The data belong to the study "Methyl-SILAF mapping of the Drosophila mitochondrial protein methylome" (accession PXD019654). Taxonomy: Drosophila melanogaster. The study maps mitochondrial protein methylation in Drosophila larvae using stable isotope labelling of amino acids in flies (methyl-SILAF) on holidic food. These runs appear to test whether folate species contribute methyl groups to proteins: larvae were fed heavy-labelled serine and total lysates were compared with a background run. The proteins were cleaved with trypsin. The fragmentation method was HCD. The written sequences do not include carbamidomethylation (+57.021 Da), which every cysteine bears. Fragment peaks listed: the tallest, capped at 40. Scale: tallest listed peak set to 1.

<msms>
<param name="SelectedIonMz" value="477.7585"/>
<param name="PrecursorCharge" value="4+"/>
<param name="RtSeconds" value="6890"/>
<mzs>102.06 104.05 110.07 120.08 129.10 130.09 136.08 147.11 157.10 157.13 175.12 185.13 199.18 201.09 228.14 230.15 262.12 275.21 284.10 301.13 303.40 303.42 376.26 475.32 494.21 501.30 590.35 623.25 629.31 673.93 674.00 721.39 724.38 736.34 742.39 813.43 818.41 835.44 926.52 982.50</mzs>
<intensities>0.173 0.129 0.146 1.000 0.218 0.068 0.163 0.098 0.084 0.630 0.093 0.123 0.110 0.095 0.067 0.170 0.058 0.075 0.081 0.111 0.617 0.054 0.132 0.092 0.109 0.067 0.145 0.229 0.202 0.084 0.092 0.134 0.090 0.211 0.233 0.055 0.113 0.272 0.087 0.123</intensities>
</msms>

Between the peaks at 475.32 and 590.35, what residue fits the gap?
The gap comes to 115.03. The residue that fits is aspartate (D), residue mass 115.03.

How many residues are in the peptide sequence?
Number of residues: 16.

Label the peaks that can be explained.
{"147.11": "y1+", "275.21": "y2+", "376.26": "y3+", "475.32": "y4+", "590.35": "y5+", "721.39": "y6+", "835.44": "y7+", "982.50": "y8+", "185.13": "b2+", "813.43": "b7+", "926.52": "b8+", "129.10": "y1-H2O+", "130.09": "y1-NH3+", "818.41": "y7-NH3+", "157.13": "a2+", "228.14": "internal-LN", "230.15": "internal-TK", "262.12": "internal-FN", "301.13": "internal-YH", "104.05": "imm(M)", "110.07": "imm(H)", "120.08": "imm(F)", "136.08": "imm(Y)"}

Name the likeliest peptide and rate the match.
AIYHTLNLFNMDVTKK (0.99)

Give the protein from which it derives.
V-type proton ATPase subunit a (Vha100-2, Q9VE75), residues 302 to 317.

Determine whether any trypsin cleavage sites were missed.
Missed cleavages: 1; C-terminal to K15.